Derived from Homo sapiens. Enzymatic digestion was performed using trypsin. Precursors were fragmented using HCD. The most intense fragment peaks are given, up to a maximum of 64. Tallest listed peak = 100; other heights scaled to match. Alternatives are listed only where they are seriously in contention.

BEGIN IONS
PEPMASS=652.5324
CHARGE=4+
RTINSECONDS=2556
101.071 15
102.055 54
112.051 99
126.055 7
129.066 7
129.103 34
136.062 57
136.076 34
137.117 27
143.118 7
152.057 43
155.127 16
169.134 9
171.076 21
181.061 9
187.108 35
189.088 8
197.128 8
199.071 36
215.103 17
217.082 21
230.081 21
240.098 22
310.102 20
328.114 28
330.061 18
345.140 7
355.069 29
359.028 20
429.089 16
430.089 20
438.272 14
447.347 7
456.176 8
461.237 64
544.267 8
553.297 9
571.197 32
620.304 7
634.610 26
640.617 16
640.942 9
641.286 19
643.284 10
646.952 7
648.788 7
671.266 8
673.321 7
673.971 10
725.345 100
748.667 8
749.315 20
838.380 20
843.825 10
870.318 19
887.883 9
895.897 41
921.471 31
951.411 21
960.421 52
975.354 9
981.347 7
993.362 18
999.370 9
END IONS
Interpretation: ESEQDVEDSQN[Deamidated]HTGEPVGDDYKK [0.55]; else ESEQDVEDSQ[Deamidated]NHTGEPVGDDYKK [0.30]
The peaks do not settle the modification site.
Source protein: Uncharacterized protein FAM241A (FAM241A, Q8N8J7)
Annotated peaks, taking the likeliest candidate: 101.07 imm. Q, 102.06 a1, 129.10 y1-H2O, 136.08 imm. Y, 169.13 internal PV-CO, 187.11 internal DV-CO, 189.09 a2, 197.13 internal PV, 199.07 b2-H2O, 215.10 internal DV, 217.08 b2, 328.11 b3-H2O, 345.14 internal SEQ, 438.27 y3, 456.18 b4-H2O, 461.24 y8^2+, 553.30 y4, 571.20 b5-H2O, 640.62 y17^3+, 673.32 y12^2+, 725.35 y6, 838.38 y15^2+, 843.83 b15^2+, 895.90 y16^2+, 921.47 y8, 951.41 y17-H2O^2+, 960.42 y17^2+